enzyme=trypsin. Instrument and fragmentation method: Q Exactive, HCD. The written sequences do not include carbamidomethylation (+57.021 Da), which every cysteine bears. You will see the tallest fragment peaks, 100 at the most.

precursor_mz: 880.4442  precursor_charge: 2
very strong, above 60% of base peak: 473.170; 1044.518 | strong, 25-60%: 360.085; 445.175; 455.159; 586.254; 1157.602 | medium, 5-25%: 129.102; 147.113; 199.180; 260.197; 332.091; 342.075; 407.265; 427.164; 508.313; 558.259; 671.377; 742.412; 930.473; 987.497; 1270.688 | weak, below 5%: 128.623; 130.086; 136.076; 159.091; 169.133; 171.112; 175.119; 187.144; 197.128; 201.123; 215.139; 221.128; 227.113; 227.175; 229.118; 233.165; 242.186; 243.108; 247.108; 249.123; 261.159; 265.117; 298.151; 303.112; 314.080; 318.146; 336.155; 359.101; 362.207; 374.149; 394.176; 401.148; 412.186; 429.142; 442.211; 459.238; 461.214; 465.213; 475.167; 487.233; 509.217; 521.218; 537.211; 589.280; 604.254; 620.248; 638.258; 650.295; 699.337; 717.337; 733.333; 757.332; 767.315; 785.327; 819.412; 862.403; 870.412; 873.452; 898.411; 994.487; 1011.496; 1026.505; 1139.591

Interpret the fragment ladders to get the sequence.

From precursor m/z 880.4442 and charge 2+, the neutral mass comes to 1758.874 Da.

Take water plus a proton (19.018) as the start and read the y series from the C-terminus:
y1 147.113: +128.095 = K
y2 260.197: +113.084 = L/I
y3 407.265: +147.068 = F
y4 508.313: +101.048 = T
y5 671.377: +163.064 = Y
y6 742.412: +71.035 = A
y7 873.452: +131.040 = M
y8 930.473: +57.021 = G
y9 987.497: +57.024 = G
y10 1044.518: +57.021 = G
y11 1157.602: +113.084 = L/I
y12 1270.688: +113.086 = L/I
Final y -> MH+: 489.19 = an unassigned stretch

Sequence with mass gaps: {489.19}LLGGGMAYTFLK. Read L as L or I.

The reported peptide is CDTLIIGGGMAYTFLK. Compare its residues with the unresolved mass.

C[+57.0215]DTL accounts for the 489.19 gap (calc. 489.189).
Whole peptide: calculated 1758.868 Da, measured 1758.874.

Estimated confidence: confident, 99%
Peak identities:
* 129.102 = y1-18
* 130.086 = y1-17
* 136.076 = imm Y
* 147.113 = y1
* 242.186 = y2-18
* 260.197 = y2
* 303.112 = GGGM internal
* 318.146 = AYT-18 internal
* 336.155 = AYT internal
* 359.101 = b3-18
* 362.207 = TFL internal
* 394.176 = YTF-18 internal
* 407.265 = y3
* 412.186 = YTF internal
* 508.313 = y4
* 671.377 = y5
* 742.412 = y6
* 873.452 = y7
* 930.473 = y8
* 987.497 = y9
* 1026.505 = y10-18
* 1044.518 = y10
* 1139.591 = y11-18
* 1157.602 = y11
* 1270.688 = y12